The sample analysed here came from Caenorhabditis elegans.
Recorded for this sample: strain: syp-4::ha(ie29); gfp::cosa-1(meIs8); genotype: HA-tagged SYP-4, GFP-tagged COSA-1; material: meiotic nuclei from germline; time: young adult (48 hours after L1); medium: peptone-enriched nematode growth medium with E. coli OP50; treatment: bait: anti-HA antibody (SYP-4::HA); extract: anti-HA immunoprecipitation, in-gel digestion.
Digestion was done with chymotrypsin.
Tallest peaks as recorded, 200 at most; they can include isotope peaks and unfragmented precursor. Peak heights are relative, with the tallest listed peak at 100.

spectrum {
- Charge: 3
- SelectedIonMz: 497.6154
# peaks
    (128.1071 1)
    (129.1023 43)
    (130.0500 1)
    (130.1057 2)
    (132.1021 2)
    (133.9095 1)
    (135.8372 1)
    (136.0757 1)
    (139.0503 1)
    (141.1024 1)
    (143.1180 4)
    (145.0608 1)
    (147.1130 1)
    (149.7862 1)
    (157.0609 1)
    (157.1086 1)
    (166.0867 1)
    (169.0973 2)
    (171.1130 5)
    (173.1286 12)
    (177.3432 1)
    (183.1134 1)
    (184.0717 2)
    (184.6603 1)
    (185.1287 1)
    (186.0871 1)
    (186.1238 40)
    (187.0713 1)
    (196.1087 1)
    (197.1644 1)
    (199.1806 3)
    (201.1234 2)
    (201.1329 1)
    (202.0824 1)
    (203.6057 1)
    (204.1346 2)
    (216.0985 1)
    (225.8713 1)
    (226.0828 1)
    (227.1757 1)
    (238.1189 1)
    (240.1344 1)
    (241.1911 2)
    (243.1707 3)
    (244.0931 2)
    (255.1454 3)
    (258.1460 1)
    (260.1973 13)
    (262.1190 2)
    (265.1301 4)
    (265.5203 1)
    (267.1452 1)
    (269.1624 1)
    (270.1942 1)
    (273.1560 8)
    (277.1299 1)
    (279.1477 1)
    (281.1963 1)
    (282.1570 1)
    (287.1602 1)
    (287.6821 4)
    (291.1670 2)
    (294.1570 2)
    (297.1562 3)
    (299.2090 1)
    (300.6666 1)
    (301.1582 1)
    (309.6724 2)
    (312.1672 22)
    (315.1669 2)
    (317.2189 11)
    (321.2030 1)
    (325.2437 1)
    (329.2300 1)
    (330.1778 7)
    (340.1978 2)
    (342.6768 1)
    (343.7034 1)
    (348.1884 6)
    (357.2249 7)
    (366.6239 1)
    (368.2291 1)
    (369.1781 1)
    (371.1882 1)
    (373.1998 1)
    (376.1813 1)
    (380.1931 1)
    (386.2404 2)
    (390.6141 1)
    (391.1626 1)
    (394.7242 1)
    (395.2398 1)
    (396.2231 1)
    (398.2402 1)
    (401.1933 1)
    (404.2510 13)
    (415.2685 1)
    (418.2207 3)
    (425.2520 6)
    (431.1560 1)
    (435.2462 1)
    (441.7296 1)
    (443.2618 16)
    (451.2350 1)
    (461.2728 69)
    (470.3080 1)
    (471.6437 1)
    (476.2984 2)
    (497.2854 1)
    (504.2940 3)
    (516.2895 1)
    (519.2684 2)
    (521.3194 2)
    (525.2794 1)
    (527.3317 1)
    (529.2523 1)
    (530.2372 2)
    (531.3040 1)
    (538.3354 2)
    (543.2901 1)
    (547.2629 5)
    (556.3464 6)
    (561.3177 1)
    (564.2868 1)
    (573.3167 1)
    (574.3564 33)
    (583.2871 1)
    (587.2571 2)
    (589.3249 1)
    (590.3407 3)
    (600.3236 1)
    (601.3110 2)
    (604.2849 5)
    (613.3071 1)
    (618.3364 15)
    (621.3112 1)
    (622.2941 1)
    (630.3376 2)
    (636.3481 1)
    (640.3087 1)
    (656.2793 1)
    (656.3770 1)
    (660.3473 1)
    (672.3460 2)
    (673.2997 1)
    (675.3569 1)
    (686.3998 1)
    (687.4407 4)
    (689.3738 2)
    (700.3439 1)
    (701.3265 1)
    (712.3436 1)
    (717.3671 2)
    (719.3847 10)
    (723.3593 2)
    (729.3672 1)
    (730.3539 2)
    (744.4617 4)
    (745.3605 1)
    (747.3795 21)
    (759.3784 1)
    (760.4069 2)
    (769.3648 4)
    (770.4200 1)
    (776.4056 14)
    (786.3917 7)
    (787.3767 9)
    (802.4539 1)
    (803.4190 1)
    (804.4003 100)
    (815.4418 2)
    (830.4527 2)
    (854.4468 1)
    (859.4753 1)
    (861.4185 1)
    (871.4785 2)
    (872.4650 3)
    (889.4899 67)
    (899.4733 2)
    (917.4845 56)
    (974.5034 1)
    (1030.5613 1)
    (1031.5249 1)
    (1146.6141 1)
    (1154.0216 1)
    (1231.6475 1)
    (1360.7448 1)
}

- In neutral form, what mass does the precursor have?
  (m/z − 1.00728) × 3 = 1489.824 Da.

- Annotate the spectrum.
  [(132.1021, "y1"), (260.1973, "y2"), (317.2189, "y3"), (404.2510, "y4"), (461.2728, "y5"), (574.3564, "y6"), (287.6821, "y6++"), (687.4407, "y7"), (744.4617, "y8"), (201.1234, "b2"), (357.2249, "b3"), (504.2940, "b4"), (618.3364, "b5"), (309.6724, "b5++"), (747.3795, "b6"), (804.4003, "b7"), (917.4845, "b8"), (1030.5613, "b9"), (1231.6475, "b12"), (243.1707, "y2-NH3"), (299.2090, "y3-H2O"), (386.2404, "y4-H2O"), (443.2618, "y5-H2O"), (556.3464, "y6-H2O"), (183.1134, "b2-H2O"), (340.1978, "b3-NH3"), (600.3236, "b5-H2O"), (601.3110, "b5-NH3"), (300.6666, "b5-H2O++"), (301.1582, "b5-NH3++"), (729.3672, "b6-H2O"), (730.3539, "b6-NH3"), (786.3917, "b7-H2O"), (787.3767, "b7-NH3"), (899.4733, "b8-H2O"), (173.1286, "a2"), (329.2300, "a3"), (476.2984, "a4"), (590.3407, "a5"), (719.3847, "a6"), (776.4056, "a7"), (889.4899, "a8"), (143.1180, "GL-CO internal"), (145.0608, "GS internal"), (171.1130, "GL internal"), (184.0717, "GSG-H2O internal"), (186.1238, "GK internal"), (187.0713, "EG internal"), (199.1806, "LL-CO internal"), (202.0824, "GSG internal"), (216.0985, "NE-CO internal"), (226.0828, "NE-H2O internal"), (227.1757, "LL internal"), (240.1344, "LGS-H2O internal"), (244.0931, "NE internal"), (255.1454, "SGK-H2O internal"), (258.1460, "LGS internal"), (262.1190, "FN internal"), (270.1942, "IR internal"), (273.1560, "SGK internal"), (315.1669, "LGSG internal"), (330.1778, "GSGK internal"), (391.1626, "FNE internal"), (418.2207, "RFN internal"), (531.3040, "IRFN internal"), (547.2629, "RFNE internal")]

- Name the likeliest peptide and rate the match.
  SIRFNEGLLGSGKL
Estimated confidence: 99%
Not ruled out: n/a

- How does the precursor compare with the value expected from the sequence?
  The computed m/z is 497.6157; the error is therefore -0.6 ppm.

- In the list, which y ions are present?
  y1, y2, y3, y4, y5, y6, y7 and y8.

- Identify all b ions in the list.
  b2, b3, b4, b5, b6, b7, b8, b9 and b12.

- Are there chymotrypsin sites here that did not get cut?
  3 in total, after F4, L8 and L9.